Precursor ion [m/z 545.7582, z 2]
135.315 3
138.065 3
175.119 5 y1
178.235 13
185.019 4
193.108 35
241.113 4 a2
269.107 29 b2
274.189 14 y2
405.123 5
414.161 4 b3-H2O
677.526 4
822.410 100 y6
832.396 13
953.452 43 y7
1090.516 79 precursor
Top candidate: HMYQQEVR
Est. probability: 99%
PTMs: none
Elemental formula: C46H71N15O14S
Monoisotopic mass: 1089.5026 Da
Error: -0.7 ppm
Bond coverage: 4 of 7
Order not fixed by the main ion series: Y3-E6

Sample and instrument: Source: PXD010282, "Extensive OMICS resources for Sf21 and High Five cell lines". Species listed for the study: Spodoptera frugiperda and Trichoplusia ni. The sample: strain: High Five; material: cells; extract: tryptic peptides, high pH reversed-phase prefractionated; method: MaxQuant Andromeda peak list, HCD FTMS. The digestion used trypsin. Note that fragments of known charge are reported as if singly charged.